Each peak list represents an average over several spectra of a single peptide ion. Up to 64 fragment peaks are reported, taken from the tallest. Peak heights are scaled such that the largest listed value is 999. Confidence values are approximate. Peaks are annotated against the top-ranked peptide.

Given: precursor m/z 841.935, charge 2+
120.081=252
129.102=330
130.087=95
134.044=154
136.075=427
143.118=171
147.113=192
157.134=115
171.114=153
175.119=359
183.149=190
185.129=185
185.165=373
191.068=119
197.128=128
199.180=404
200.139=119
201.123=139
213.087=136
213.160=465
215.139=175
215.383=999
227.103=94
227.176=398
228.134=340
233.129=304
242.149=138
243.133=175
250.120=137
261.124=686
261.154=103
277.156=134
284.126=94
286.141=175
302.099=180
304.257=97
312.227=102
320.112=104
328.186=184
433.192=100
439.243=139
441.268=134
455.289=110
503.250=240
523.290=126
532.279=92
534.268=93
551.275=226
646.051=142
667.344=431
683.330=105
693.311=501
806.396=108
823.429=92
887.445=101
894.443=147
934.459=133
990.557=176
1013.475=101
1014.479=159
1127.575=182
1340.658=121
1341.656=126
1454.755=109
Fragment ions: 134.044 is y1 | 191.068 is y2 | 320.112 is y3 | 433.192 is y4 | 693.311 is y6 | 806.396 is y7 | 228.134 is b2 | 667.344 is b6 | 990.557 is b9 | 302.099 is y3-18 | 200.139 is a2 | 503.250 is internal-PYIE | 551.275 is internal-PENPI | 136.075 is imm. Y
Top candidate: LNVPENPIIPYIEGD (prob. 99%)
Mods: none
Chemical formula: C77H119N17O25
Calculated monoisotopic mass: 1681.8563 Da
Share of listed intensity explained: 25%
Backbone bonds with an ion: 8 of 14
Protein match: Isocitrate dehydrogenase [NADP] (icd, P08200)
Organism: Escherichia coli
Order not shown by the fragments: L1-N2, V3-N6, P7-I8, P10-Y11

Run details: The sample is from Escherichia coli. Spectra were acquired by HCD fragmentation.